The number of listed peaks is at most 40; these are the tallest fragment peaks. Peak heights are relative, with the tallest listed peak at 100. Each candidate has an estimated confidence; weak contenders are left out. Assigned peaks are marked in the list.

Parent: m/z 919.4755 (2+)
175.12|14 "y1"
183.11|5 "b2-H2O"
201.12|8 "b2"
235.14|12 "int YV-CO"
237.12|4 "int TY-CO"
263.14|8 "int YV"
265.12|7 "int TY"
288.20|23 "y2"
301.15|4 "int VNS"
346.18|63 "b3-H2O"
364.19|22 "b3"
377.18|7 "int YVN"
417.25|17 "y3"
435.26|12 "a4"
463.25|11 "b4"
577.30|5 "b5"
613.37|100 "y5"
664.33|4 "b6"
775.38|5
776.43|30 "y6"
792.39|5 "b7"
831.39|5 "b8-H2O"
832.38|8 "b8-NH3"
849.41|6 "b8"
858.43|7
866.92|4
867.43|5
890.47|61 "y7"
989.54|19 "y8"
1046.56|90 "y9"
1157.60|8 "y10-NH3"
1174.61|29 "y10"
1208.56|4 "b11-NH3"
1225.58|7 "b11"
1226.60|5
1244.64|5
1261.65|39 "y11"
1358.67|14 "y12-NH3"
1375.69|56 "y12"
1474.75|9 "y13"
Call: VTYVNSQGVNYPVEIR
How sure: secure
Modified residues: none; Elemental formula: C82H128N22O26; Precursor mass error: -0.3 ppm; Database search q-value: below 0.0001; Species: Enterocloster citroniae; Stretches of unproven order: V1-T2, P12-V13

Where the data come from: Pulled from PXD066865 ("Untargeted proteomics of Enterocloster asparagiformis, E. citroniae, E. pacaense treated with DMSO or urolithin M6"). The sample: material: cell lysate; treatment: vehicle (DMSO); time: 4 h. Proteins were cut into peptides with trypsin. The mass spectrometer used for acquisition was Orbitrap Fusion.